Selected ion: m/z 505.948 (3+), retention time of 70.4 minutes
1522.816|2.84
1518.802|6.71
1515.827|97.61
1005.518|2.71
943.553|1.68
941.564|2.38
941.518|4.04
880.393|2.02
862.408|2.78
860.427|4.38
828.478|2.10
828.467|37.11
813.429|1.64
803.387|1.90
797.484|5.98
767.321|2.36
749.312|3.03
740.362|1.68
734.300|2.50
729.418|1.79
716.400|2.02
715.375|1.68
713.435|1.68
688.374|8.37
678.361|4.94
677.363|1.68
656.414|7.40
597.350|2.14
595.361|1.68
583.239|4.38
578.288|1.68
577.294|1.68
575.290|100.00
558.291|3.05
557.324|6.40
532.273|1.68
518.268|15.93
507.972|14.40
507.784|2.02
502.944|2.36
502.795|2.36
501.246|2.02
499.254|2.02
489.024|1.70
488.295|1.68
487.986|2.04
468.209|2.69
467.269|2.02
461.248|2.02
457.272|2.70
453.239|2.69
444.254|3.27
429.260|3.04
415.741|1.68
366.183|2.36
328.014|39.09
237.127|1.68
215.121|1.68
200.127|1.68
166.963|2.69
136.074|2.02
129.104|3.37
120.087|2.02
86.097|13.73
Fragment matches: 461.248: y4 | 518.268: y5 | 575.290: y6 | 688.374: y7 | 803.387: y8 | 860.427: y9 | 656.414: b6 | 713.435: b7 | 828.467: b8 | 941.564: b9 | 501.246: y5-NH3 | 1515.827: prec | 86.097: imm. L/I
Possible identities:
- MKLALVGDIGGTNAR, 0.90
Mods: none
Formula: C64H114N20O20S
Neutral mass: 1514.822 Da

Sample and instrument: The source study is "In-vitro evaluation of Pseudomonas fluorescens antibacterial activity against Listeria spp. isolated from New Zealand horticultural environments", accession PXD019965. The sample was prepared from Pseudomonas fluorescens. The sample: material: cells; medium: BHI broth; time: 24 h growth; extract: whole-cell lysate, tryptic digest. For digestion, trypsin was used. Measurements were performed with TripleTOF 6600 as the instrument.